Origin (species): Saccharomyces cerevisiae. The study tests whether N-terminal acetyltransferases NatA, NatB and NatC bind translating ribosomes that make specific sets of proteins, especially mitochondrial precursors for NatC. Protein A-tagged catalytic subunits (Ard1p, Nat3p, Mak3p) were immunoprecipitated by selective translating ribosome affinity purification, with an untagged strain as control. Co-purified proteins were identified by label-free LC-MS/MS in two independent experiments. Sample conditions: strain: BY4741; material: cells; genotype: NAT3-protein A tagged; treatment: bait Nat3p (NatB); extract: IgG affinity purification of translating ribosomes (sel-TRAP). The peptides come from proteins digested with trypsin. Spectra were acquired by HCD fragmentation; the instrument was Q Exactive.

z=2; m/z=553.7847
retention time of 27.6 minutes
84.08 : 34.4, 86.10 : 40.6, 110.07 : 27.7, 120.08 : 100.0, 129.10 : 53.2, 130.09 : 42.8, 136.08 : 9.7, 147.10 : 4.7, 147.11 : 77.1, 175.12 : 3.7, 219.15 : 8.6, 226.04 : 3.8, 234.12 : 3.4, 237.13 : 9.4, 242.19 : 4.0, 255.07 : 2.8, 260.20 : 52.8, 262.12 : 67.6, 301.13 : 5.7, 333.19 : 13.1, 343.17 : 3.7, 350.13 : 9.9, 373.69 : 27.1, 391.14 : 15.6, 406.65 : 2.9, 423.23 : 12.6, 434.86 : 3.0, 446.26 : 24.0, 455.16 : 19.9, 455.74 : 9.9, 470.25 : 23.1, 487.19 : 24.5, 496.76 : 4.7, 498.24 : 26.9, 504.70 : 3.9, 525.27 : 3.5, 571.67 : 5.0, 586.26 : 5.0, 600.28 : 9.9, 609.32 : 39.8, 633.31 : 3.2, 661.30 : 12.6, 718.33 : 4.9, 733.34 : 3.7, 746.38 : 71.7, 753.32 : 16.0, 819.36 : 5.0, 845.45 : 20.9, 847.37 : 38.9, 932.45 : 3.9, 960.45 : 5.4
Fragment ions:
147.11,y1 +K
260.20,y2 +I
446.26,y4 +GE
609.32,y5 +Y
746.38,y6 +H
373.69,y6^2+
845.45,y7 +V
423.23,y7^2+
496.76,y8^2+ +F
525.27,y9^2+ +G
262.12,b3 +GGF
498.24,b5 +VH
661.30,b6 +Y
718.33,b7 +G
847.37,b8 +E
960.45,b9 +I
129.10,y1-H2O
130.09,y1-NH3
242.19,y2-H2O
343.17,b4-H2O
234.12,a3
470.25,a5
633.31,a6
932.45,a9
237.13,int(VH)
301.13,int(HY)
350.13,int(YGE)
487.19,int(HYGE)
84.08,immonium K-NH3
86.10,immonium L/I
110.07,immonium H
120.08,immonium F
136.08,immonium Y
Peptide call: GGFVHYGEIK
Estimated probability: 99%
Lower-ranked matches: none
Elemental formula: C52H75N13O14
Calculated monoisotopic mass: 1105.5556 Da
Intensity explained: 87%
Cleavages seen: 9 of 9
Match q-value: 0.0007
Protein match: Large ribosomal subunit protein uL3 (RPL3, P14126)
Location: 309-318
Protein's organism: Saccharomyces cerevisiae
Cleavage: one end was not made by the enzyme